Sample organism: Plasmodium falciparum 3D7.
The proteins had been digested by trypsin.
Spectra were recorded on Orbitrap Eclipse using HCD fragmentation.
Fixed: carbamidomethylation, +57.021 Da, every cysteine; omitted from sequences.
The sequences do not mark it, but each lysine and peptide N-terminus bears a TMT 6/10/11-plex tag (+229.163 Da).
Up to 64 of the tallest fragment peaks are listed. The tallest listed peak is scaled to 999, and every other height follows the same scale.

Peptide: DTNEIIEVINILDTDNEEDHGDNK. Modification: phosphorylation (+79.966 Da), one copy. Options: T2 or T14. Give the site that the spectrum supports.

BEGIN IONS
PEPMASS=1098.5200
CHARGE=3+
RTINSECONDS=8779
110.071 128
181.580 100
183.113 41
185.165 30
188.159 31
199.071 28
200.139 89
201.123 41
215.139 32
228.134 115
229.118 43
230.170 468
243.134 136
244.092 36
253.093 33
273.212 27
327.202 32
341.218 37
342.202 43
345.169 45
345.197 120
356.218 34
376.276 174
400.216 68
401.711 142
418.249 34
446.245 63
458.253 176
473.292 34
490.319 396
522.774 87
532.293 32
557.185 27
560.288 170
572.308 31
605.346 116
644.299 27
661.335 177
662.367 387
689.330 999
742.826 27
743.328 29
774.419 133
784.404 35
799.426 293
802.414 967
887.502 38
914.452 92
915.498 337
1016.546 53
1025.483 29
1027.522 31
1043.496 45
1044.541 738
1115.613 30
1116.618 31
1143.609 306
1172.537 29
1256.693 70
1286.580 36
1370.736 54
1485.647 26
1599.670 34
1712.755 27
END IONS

The ion evidence from b4 at 689.330, b5 at 802.414 and b7 at 1044.541 matches a modified T14 and not a modification on T2. Assigned site T14: DTNEIIEVINILDT[Phospho]DNEEDHGDNK.

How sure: very strong
Peaks accounted for:
- y1, 376.28
- y2, 490.32
- y3, 605.35
- y4, 662.37
- y5, 799.43
- y5²⁺, 400.22
- y6, 914.45
- y7, 1043.50
- y8, 1172.54
- y9, 1286.58
- b1, 345.20
- b2, 446.25
- b3, 560.29
- b4, 689.33
- b5, 802.41
- b6, 915.50
- b7, 1044.54
- b8, 1143.61
- b9, 1256.69
- b10, 1370.74
- y2-NH3, 473.29
- y7-H2O, 1025.48
- y11-H3PO4²⁺, 742.83
- y12-H3PO4, 1599.67
- y13-H3PO4, 1712.76
- b5-H2O, 784.40
- b7-NH3, 1027.52
- a2, 418.25
- a3, 532.29
- a4, 661.34
- a5, 774.42
- a6, 887.50
- a7, 1016.55
- a8, 1115.61
- int(IN-CO), 200.14
- int(EV-CO), 201.12
- int(EI-CO), 215.14
- int(IN), 228.13
- int(EV), 229.12
- int(EI), 243.13
- int(NE), 244.09
- int(DH), 253.09
- int(VIN), 327.20
- int(INI), 341.22
- int(IEV), 342.20
- int(EII), 356.22
- Imm-H, 110.07
- whole tag, 230.17
- y11-H3PO4²⁺ isotope, 743.33
- a8 isotope, 1116.62